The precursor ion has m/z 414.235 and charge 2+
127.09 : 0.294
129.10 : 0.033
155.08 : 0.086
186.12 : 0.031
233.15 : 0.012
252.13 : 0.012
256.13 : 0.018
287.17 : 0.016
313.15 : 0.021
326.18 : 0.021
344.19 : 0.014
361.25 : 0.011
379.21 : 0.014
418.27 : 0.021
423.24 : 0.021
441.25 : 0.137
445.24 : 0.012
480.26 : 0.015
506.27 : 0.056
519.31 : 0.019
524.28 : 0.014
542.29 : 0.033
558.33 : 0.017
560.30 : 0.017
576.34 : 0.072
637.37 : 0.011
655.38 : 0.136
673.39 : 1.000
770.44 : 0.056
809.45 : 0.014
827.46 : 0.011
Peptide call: GPPGTGKTL 0.50; GPPGTGKTI 0.50
Peak labels (top candidate): 127.09 = a2; 155.08 = b2; 186.12 = int(GK); 233.15 = y2; 252.13 = b3; 256.13 = int(PGT); 287.17 = int(TGK); 313.15 = int(PGTG); 344.19 = int(GTGK); 361.25 = y3; 418.27 = y4; 441.25 = int(PGTGK); 519.31 = y5; 542.29 = int(PGTGKT); 558.33 = y6-18; 576.34 = y6; 655.38 = y7-18; 673.39 = y7; 770.44 = y8; 827.46 = precursor

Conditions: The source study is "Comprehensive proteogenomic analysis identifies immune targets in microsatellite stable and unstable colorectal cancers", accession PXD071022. The origin of the sample is Homo sapiens. The sample: material: primary tumor tissue (colon); clinical group: mucinous adenocarcinoma; extract: HLA class I peptides (W6/32 immunoprecipitation). Data were acquired on peptides that had not been treated with a protease. Instrument used: Orbitrap Ascend.